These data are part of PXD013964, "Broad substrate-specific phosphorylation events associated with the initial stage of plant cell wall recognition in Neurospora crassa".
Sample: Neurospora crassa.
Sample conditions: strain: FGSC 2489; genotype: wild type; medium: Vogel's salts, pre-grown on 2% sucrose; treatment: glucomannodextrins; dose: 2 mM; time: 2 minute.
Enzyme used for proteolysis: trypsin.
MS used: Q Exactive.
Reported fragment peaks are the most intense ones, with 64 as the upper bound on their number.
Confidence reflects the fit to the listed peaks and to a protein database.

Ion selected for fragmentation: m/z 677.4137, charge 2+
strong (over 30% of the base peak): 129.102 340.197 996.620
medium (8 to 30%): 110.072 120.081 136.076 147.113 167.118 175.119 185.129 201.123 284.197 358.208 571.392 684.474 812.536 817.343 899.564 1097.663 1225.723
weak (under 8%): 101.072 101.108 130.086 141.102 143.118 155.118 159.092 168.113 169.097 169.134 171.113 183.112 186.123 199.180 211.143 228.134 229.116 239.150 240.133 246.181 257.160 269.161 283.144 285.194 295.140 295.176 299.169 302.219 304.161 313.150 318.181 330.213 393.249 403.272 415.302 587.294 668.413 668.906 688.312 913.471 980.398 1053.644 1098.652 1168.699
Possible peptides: {"KGATPSQIGVILR(me)": "30%"}
Measured neutral mass: 1352.813 Da
Peak identities:
101.072 imm. Q
101.108 a1+
143.118 IG-CO internal
168.113 b2-H2O+
169.097 b2-NH3+
171.113 IG internal
186.123 b2+
239.150 b3-H2O+
240.133 b3-NH3+
257.160 b3+
285.194 y2-NH3+
295.140 PSQ-H2O internal
299.169 QIG internal
302.219 y2+
313.150 PSQ internal
330.213 a4+
340.197 b4-H2O+
358.208 b4+
415.302 y3+
571.392 y5+
668.413 precursor-H2O++
668.906 precursor-NH3++
684.474 y6+
812.536 y7+
899.564 y8+
996.620 y9+
1097.663 y10+
1168.699 y11+
1225.723 y12+